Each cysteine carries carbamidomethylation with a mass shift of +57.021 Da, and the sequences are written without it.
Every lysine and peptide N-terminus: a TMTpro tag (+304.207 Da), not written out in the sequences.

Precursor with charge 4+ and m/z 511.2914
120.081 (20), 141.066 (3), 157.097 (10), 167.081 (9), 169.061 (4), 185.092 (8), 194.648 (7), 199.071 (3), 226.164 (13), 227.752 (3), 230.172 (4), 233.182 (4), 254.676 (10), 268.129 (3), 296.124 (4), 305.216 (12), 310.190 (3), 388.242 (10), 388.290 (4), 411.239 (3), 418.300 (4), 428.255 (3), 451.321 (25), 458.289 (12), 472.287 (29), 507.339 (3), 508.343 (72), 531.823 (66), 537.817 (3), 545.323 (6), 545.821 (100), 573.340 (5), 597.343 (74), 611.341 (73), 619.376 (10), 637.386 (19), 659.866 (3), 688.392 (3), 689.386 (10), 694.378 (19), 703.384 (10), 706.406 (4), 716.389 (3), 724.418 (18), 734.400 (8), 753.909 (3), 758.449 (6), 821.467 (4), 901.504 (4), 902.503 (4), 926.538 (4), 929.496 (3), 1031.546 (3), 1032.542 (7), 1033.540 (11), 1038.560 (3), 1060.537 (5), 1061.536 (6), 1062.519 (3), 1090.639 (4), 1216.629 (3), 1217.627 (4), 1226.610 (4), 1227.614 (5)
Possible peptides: {"LSNRPAFMPSEGK": 0.70, "ISNRPAFMPSEGK": 0.25}
Leucine and isoleucine cannot be told apart here.
Fragment matches (first sequence): imm. F = 120.081; PS-CO internal = 157.097; PS-H2O internal = 167.081; PS internal = 185.092; y1²⁺ = 226.164; y2²⁺ = 254.676; intact tag = 305.216; y3-H2O²⁺ = 310.190; b4²⁺ = 388.242; y5²⁺ = 411.239; b1 = 418.300; b5-NH3²⁺ = 428.255; y1 = 451.321; b6²⁺ = 472.287; y2 = 508.343; b7²⁺ = 545.821; b8²⁺ = 611.341; b3 = 619.376; y3 = 637.386; b9²⁺ = 659.866; b10-H2O²⁺ = 694.378; b10²⁺ = 703.384; y4-H2O = 706.406; y4 = 724.418; b4-NH3 = 758.449; y5 = 821.467; b6-NH3 = 926.538; b7 = 1090.639

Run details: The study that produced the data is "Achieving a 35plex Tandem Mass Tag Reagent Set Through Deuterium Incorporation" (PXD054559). Sample from Homo sapiens. Recorded for this sample: material: cells. Digested with trypsin. The method of fragmentation was HCD.